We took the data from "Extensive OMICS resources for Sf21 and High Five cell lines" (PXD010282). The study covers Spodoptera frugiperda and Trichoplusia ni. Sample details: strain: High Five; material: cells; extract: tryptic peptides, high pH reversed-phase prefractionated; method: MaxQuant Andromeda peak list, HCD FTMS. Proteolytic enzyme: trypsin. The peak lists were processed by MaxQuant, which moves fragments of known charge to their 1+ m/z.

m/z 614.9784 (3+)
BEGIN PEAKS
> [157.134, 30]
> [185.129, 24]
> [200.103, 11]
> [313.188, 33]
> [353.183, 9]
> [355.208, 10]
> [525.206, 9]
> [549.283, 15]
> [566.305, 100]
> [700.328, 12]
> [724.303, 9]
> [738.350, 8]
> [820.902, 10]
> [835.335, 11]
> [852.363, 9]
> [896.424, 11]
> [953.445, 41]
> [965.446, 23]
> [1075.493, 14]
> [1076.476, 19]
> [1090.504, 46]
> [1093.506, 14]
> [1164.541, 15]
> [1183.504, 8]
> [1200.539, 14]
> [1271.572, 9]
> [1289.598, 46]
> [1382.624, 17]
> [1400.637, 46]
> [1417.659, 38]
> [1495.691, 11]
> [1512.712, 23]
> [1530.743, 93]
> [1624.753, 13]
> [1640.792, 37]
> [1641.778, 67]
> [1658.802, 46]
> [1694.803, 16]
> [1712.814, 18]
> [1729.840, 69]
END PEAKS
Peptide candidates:
#1 LAQLQAQHGGTGDPNHAK (99%)
Precursor error: +0.1 ppm | Backbone bonds with an ion: 11 of 17 | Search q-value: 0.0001 | Protein: Programmed cell death protein 5 (LOC113496100, A0A7E5VRV6) | Protein positions: 14-31 | Protein's organism: Trichoplusia ni | Observed mass: 1841.913 Da
Fragment matches:
566.305  y5
1530.743  y15
1729.840  y17
1641.778  y16-NH3
1289.598  y13
1090.504  y11
1658.802  y16
1400.637  y14-NH3
953.445  y10
1417.659  y14
1640.792  y16-H2O
313.188  b3
157.134  a2
185.129  b2
1712.814  y17-NH3
549.283  y5-NH3
700.328  y14-H2O²⁺
200.103  int(AQ)
896.424  y9
820.902  y16-H2O²⁺
355.208  y3
738.350  y7